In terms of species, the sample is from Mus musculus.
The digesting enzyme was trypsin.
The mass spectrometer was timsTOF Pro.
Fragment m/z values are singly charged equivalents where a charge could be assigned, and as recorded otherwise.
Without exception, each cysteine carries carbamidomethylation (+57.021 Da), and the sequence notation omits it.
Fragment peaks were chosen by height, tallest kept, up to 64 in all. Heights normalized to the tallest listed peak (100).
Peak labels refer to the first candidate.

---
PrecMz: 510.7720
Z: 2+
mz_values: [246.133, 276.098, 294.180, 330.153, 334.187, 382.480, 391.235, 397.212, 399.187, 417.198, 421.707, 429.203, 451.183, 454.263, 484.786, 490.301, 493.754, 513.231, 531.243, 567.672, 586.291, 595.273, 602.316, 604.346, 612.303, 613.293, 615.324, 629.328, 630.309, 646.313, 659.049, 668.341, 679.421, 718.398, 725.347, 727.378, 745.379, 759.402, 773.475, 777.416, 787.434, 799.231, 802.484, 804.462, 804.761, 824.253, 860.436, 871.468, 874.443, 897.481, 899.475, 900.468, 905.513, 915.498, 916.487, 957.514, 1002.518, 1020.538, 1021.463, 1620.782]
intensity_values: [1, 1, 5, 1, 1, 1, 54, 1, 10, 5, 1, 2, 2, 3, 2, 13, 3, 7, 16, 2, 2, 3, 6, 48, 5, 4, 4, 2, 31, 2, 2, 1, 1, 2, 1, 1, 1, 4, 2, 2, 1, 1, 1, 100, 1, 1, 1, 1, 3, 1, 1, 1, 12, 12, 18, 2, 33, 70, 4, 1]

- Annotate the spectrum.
  * 294.180 = y2
* 391.235 = y3
* 399.187 = b3-H2O
* 417.198 = b3
* 429.203 = b7-NH3^2
* 490.301 = y4
* 513.231 = b4-H2O
* 531.243 = b4
* 602.316 = a5
* 604.346 = y5
* 612.303 = b5-H2O
* 613.293 = b5-NH3
* 630.309 = b5
* 787.434 = y6-NH3
* 804.462 = y6
* 874.443 = b7
* 905.513 = y7
* 1020.538 = precursor

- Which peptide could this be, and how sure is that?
  DTK[Lactyl]NVPFK
ID confidence: 90%

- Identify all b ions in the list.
  b3, b4, b5 and b7.

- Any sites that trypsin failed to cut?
  The peptide contains none.

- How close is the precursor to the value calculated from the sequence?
  Compared with the calculated m/z (510.7717), the error amounts to +0.7 ppm.